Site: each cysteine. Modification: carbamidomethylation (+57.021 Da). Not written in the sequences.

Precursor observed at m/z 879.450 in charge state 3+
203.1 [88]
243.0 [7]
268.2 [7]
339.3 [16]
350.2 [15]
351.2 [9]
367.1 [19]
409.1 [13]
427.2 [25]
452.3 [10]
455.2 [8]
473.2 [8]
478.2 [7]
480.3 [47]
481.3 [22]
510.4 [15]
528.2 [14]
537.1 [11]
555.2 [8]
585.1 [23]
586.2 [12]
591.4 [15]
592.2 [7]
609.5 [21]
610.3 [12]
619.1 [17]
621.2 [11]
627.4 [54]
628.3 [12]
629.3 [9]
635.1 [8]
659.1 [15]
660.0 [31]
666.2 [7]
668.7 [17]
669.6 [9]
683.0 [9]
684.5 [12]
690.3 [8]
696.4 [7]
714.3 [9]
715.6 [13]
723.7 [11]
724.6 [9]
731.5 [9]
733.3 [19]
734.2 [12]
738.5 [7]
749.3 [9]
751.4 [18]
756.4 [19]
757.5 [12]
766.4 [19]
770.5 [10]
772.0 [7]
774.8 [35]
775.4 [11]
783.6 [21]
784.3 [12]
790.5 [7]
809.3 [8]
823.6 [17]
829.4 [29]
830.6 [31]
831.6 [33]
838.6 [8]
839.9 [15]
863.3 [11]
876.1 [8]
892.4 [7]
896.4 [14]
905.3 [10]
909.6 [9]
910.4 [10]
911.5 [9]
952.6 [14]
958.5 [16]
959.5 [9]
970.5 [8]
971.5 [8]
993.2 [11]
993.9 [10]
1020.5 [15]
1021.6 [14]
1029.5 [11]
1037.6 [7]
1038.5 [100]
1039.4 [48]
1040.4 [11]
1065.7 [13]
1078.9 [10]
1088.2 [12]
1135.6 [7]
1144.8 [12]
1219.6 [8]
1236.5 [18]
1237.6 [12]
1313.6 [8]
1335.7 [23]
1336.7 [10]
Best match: EPEAAGPVGTEPTVETLEPLGVLFPS
Probability: 0.99
Elemental formula: C119H186N26O41
Theoretical neutral mass: 2635.3269 Da
Bonds covered: 12 of 25
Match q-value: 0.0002
Species: Homo sapiens
Residues the ladder does not order: E1-A4, A5-G6, P7-V8, G9-T10, E11-P12, E15-T16, P19-L23, P25-S26
Peak identities: 203.1 is y2, 350.2 is y3, 409.1 is b4-H2O, 427.2 is b4, 480.3 is b5-H2O, 537.1 is b6-H2O, 555.2 is b6, 619.1 is b13^2 or y6, 733.3 is b8-H2O or b15^2, 751.4 is b8, 774.8 is b16-H2O^2, 783.6 is b16^2, 790.5 is b9-H2O, 829.4 is y8, 839.9 is b17^2, 909.6 is b10, 958.5 is y9, 959.5 is y9 13C, 1020.5 is b11-H2O, 1135.6 is b12, 1236.5 is b13, 1237.6 is b13 13C, 1335.7 is b14, 1336.7 is b14 13C

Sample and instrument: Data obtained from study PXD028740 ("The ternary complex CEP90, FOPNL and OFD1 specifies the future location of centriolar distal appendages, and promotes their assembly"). Taxonomy: Homo sapiens. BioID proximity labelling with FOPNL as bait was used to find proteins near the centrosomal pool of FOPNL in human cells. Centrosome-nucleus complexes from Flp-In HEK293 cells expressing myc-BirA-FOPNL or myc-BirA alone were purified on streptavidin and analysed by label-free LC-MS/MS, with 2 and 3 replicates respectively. The sample: strain: HEK293 Flp-In T-REx; material: centrosome-nucleus complexes; extract: streptavidin pull-down (BioID). Proteins were cut into peptides with trypsin. Note that the data were acquired on Orbitrap Fusion with CID fragmentation. Fragment m/z values are accurate only to about 0.5.